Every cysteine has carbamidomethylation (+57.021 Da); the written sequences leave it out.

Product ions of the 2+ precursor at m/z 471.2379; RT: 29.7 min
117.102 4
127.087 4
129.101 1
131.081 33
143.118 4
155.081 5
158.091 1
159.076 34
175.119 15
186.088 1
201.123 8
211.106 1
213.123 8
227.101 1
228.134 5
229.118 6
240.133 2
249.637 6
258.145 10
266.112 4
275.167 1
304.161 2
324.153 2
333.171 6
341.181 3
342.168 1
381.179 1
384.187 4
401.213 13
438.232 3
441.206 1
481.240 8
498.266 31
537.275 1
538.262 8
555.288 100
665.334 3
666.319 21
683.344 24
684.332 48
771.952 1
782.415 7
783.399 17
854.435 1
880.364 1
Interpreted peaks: {"175.12": "y1", "304.16": "y2", "401.21": "y3", "498.27": "y4", "249.64": "y4²⁺", "555.29": "y5", "684.33": "y6", "783.40": "y7", "854.44": "y8", "159.08": "b2", "258.15": "b3", "158.09": "y1-NH3", "384.19": "y3-NH3", "481.24": "y4-NH3", "537.28": "y5-H2O", "538.26": "y5-NH3", "666.32": "y6-H2O", "240.13": "b3-H2O", "131.08": "a2", "127.09": "GP-CO internal", "155.08": "GP internal", "201.12": "VE-CO internal", "211.11": "VE-H2O internal", "227.10": "PE internal", "229.12": "VE internal", "324.15": "PPE internal", "381.18": "EGPP internal"}
Peptide matches:
1) SAVEGPPER (confidence 70%)
2) SAVQ(+0.98)GPPER (confidence 20%)
More than one sequence is compatible with the scan.

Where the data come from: Sample organism: Homo sapiens. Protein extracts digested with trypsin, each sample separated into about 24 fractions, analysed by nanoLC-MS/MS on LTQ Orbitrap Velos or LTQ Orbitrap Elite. Digested with trypsin. Spectra were acquired by HCD fragmentation.